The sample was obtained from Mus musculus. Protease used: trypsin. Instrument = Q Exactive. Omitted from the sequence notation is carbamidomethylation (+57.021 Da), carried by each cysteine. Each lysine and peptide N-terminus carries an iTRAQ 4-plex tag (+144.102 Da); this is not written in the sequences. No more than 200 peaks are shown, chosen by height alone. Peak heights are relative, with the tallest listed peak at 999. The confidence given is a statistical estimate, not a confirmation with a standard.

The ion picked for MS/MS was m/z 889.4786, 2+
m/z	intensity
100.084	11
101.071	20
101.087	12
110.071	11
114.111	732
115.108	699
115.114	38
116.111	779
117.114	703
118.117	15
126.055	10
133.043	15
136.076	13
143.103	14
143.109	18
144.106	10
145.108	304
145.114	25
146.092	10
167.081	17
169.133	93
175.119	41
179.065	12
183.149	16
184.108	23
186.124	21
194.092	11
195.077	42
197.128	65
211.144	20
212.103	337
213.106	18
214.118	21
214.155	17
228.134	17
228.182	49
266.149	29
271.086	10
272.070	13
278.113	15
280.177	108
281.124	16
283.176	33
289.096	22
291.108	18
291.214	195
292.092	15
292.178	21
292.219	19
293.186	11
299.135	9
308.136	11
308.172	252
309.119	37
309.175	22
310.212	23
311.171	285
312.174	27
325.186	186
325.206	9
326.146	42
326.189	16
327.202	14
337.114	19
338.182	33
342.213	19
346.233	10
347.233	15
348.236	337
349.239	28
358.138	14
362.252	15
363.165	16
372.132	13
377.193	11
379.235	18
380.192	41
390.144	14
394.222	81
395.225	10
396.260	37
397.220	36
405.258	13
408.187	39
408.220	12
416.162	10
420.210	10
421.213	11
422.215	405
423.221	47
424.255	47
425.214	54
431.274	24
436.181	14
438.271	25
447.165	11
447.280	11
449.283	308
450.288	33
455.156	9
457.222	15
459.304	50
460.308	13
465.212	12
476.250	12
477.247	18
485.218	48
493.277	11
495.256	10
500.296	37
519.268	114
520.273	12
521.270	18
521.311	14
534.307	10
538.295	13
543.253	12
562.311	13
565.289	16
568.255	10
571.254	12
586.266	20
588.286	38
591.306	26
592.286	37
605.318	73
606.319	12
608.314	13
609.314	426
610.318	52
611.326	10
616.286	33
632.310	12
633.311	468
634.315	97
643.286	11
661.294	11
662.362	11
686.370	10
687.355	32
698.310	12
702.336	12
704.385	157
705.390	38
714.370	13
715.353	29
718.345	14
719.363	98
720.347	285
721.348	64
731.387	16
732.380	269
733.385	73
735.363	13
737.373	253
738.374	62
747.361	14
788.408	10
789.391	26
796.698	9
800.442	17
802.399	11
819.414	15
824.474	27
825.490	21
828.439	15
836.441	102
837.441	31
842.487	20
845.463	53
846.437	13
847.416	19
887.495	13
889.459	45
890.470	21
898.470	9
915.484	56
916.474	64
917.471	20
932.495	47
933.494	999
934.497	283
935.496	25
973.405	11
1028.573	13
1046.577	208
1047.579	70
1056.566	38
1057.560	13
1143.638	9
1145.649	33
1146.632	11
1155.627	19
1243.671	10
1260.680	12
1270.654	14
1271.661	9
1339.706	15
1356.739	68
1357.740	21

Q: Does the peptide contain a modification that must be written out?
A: None to report.

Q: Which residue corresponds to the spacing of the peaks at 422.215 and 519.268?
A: The peaks are 97.053 apart, matching proline (P) with residue mass 97.053.

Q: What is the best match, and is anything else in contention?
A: YNPNVLPVQCTGK 99%

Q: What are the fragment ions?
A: 933.494 is y7, 116.111 is reporter ion, 114.111 is reporter ion, 117.114 is reporter ion, 115.108 is reporter ion, 633.311 is b4, 609.314 is y4, 422.215 is b2, 212.103 is int(NP), 348.236 is y2, 449.283 is y3, 145.108 is cleaved tag, 311.171 is int(PNV), 720.347 is y5-NH3, 934.497 is y7 isotope, 732.380 is b5, 737.373 is y5, 308.172 is b1, 1046.577 is y8, 291.214 is y1, 325.186 is int(PVQ), 704.385 is a5, 519.268 is b3, 280.177 is a1, 836.441 is y6, 719.363 is y5-H2O, 634.315 is b4 isotope, 169.133 is int(PV-CO), 394.222 is a2, 605.318 is a4, 733.385 is b5 isotope, 1047.579 is y8 isotope, 1356.739 is y11, 197.128 is int(PV), 721.348 is y5-NH3 isotope, 916.474 is y7-NH3, 738.374 is y5 isotope, 915.484 is y7-H2O, 425.214 is int(NPNV), 845.463 is b6, 610.318 is y4 isotope, 485.218 is int(PVQC), 424.255 is int(PNVL), 423.221 is b2 isotope, 326.146 is int(NPN), 115.114 is reporter ion, 705.390 is a5 isotope, 592.286 is y4-NH3, 450.288 is y3 isotope, 1145.649 is y9, 616.286 is b4-NH3, 837.441 is y6 isotope, 715.353 is b5-NH3, 349.239 is y2 isotope, 312.174 is int(PNV) isotope, 591.306 is y4-H2O, 935.496 is y7 2nd isotope, 438.271 is int(LPVQ), 431.274 is y3-H2O, 310.212 is int(VLP), 184.108 is int(NP-CO), 289.096 is int(QC), 309.175 is b1 isotope, 186.124 is int(NV-CO), 214.118 is int(NV), 1357.740 is y11 isotope, 586.266 is int(PVQCT), 917.471 is y7-NH3 isotope, 211.144 is int(LP), 101.071 is imm. Q, 292.219 is y1 isotope, 213.106 is int(NP) isotope, 228.134 is int(VQ), 326.189 is int(PVQ) isotope, 183.149 is int(LP-CO), 1339.706 is y11-NH3, 819.414 is y6-NH3, 133.043 is imm. C(cam), 828.439 is b6-NH3, 118.117 is reporter ion isotope, 327.202 is int(NVL), 521.311 is int(PNVLP), 390.144 is int(QCT), 714.370 is b5-H2O, 1028.573 is y8-H2O, 136.076 is imm. Y, 372.132 is int(QCT-H2O), 520.273 is b3 isotope, 606.319 is a4 isotope, 643.286 is int(PVQCTG), 447.165 is int(QCTG), 395.225 is a2 isotope, 611.326 is y4 2nd isotope

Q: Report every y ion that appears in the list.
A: y1, y2, y3, y4, y5, y6, y7, y8, y9 and y11.